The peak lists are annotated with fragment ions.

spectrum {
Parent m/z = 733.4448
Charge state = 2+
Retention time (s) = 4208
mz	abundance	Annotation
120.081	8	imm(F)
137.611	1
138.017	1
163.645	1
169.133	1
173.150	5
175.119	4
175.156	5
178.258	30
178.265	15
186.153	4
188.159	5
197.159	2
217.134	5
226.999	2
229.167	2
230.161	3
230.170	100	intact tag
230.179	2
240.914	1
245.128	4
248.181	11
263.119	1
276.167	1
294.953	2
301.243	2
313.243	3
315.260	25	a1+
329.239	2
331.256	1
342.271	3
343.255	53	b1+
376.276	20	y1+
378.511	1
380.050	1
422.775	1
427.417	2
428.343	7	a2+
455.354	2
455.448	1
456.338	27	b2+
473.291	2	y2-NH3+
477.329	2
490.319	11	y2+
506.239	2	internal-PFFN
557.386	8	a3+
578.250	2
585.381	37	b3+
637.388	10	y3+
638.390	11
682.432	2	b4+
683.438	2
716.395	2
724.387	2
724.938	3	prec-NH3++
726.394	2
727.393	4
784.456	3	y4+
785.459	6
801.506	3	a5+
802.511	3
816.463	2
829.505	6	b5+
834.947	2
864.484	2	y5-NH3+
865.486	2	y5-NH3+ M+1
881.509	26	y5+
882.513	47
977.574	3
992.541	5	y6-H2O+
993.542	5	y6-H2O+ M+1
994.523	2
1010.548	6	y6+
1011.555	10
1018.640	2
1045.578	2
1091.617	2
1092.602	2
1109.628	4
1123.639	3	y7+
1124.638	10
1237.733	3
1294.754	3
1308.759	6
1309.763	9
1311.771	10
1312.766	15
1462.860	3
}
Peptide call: [+229.1629]-LIEPFFNK[+229.1629] (0.99)
Elemental formula: C66[13C]8H114N12[15N]2O16
Calculated mass: 1464.8746 Da
Precursor error: +0.3 ppm
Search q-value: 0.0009
Species: Cricetulus griseus
Neutral mass: 1464.875 Da

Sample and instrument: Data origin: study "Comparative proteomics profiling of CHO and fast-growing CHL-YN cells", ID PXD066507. The sample derives from Cricetulus griseus. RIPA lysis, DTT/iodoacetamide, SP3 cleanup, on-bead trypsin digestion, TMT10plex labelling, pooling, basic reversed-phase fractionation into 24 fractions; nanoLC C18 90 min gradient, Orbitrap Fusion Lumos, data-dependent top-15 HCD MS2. Conditions of this sample: tmt channels: CHO-K1-IgG cells, CHL-YN-IgG cells, lung tissue (triplicates); fraction: 23. Digestion of the proteins employed trypsin. Mass spectrometer: Orbitrap Fusion Lumos. Fragmentation method: HCD.